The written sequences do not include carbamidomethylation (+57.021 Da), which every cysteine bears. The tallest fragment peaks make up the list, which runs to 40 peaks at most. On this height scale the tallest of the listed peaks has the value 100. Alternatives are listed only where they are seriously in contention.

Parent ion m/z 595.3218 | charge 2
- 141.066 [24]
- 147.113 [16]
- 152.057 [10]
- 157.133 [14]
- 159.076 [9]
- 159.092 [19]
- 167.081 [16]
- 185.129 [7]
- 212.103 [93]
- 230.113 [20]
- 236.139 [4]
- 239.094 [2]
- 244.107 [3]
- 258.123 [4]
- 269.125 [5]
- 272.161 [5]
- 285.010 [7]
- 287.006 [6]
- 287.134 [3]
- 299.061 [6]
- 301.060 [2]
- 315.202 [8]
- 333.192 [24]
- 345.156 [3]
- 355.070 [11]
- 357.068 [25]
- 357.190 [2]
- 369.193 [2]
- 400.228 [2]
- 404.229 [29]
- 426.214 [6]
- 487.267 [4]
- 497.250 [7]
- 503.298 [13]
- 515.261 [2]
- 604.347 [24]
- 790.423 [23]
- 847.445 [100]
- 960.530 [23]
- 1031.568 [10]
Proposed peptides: unidentified

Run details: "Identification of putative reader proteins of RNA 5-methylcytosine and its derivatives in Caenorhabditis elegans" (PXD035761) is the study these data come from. The sample was prepared from Caenorhabditis elegans. Recorded for this sample: material: whole worm lysate, RNA bait pulldown; time: gravid adult; medium: NGM plates with E. coli HB101. The proteins were cleaved with trypsin. The measurements were made on Q Exactive. Fragments with a clear isotope pattern were recalculated as singly charged ions.